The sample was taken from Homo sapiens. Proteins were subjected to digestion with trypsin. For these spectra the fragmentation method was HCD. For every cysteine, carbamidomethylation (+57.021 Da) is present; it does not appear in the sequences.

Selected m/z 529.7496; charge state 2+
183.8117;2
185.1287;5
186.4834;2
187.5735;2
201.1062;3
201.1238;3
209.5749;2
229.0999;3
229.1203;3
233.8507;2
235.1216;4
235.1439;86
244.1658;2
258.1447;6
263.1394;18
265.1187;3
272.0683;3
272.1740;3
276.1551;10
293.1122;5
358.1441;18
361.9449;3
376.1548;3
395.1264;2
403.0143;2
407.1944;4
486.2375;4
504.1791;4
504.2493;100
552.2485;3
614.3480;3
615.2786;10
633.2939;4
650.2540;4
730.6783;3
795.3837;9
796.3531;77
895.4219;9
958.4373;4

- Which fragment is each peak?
  y2 +EK 276.1551
y3 +M 407.1944
y4 +P 504.2493
y5 +Q(deam) 633.2939
y6 +Y 796.3531
y7 +V 895.4219
b2 +YV 263.1394
y2-H2O 258.1447
y4-H2O 486.2375
y5-H2O 615.2786
a2 235.1439
PM-CO internal 201.1062
PM internal 229.0999
YQ(deam)-CO internal 265.1187
YQ(deam) internal 293.1122
Q(deam)PM internal 358.1441

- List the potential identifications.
  YVYQ(deam)PMEK [almost certain, 99%]

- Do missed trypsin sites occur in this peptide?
  None.

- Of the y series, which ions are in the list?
  y2, y3, y4, y5, y6 and y7.

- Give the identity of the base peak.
  It is y4 at m/z 504.2493: the last 4 residues (PMEK), charge 1+.